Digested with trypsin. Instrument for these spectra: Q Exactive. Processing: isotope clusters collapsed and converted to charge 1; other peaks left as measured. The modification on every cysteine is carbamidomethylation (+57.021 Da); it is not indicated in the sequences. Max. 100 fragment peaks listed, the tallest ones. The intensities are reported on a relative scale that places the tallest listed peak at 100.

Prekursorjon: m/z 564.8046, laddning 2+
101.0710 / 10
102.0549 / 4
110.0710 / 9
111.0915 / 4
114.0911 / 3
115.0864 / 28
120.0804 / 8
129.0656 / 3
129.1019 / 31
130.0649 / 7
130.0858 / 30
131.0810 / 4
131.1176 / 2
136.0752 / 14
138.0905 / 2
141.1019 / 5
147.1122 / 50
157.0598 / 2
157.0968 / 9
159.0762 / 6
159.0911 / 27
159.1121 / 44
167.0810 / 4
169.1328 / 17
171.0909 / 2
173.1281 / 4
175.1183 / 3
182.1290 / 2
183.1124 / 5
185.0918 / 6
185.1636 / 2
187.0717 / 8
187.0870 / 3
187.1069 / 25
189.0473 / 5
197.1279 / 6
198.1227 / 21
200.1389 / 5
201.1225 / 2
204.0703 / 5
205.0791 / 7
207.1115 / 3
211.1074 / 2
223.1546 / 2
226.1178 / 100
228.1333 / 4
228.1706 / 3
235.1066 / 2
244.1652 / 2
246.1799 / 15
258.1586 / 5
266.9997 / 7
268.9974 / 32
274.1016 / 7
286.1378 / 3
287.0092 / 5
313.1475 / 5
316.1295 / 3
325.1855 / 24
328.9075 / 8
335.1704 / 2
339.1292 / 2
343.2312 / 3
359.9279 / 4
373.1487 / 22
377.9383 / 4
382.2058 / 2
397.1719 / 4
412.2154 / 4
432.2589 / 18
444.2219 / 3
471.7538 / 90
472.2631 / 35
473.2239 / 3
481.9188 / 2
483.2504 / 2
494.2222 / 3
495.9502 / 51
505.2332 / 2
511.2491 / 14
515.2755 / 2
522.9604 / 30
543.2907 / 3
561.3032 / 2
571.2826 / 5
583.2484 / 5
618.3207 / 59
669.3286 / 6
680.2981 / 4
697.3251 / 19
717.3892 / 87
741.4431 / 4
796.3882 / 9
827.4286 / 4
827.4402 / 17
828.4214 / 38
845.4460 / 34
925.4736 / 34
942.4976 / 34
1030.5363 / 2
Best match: VSPQVGEWVK
Conf.: 99%
Mods: none; Calculated mass: 1127.5975 Da; Mass error: -2.5 ppm; Share of listed intensity explained: 68%
Peak assignments: y1 = 147.1122, y2 = 246.1799, y3 = 432.2589, y4 = 561.3032, y5 = 618.3207, y6 = 717.3892, y7 = 845.4460, y8 = 942.4976, y8²⁺ = 471.7538, b2 = 187.1069, b4 = 412.2154, y1-H2O = 129.1019, y1-NH3 = 130.0858, y2-H2O = 228.1706, y4-H2O = 543.2907, y7-H2O = 827.4402, y7-NH3 = 828.4214, y8-NH3 = 925.4736, a2 = 159.1121, int. VG = 157.0968, int. GE-CO = 159.0762, int. SP-H2O = 167.0810, int. SP = 185.0918, int. GE = 187.0717, int. PQ-CO = 198.1227, int. QV-CO = 200.1389, int. PQ = 226.1178, int. QV = 228.1333, int. VGE = 286.1378, int. SPQ = 313.1475, int. EW = 316.1295, int. PQV = 325.1855, int. GEW = 373.1487, int. PQVG = 382.2058, int. PQVGE = 511.2491, int. PQVGEW = 697.3251, imm Q = 101.0710, imm E = 102.0549, imm W = 159.0911